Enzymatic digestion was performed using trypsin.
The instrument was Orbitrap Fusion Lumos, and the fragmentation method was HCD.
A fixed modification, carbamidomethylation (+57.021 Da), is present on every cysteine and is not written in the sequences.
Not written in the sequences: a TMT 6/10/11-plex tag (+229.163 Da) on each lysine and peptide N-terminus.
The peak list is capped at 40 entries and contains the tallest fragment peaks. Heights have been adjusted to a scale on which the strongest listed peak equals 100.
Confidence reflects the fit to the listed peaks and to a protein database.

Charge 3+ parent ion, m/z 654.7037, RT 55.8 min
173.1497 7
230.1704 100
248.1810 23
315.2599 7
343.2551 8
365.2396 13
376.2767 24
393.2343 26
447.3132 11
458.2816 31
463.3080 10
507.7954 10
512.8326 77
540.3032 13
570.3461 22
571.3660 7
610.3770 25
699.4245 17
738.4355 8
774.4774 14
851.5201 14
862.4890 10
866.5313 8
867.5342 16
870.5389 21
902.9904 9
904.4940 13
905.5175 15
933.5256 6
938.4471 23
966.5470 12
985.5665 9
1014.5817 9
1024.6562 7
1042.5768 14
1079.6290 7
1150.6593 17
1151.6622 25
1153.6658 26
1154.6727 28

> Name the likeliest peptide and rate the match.
#1 YFDPAN[Deamidated]GKFSK (prob. 99%)

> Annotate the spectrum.
376.2767 y1 | 463.3080 y2 | 610.3770 y3 | 1024.6562 y5 | 512.8326 y5 2+ | 570.3461 y6 2+ | 393.2343 b1 | 540.3032 b2 | 938.4471 b6 | 365.2396 a1 | 230.1704 whole tag

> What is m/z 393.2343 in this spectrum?
The ion b1 gives the peak at m/z 393.2343; it corresponds to the first residue (Y), charge 1+.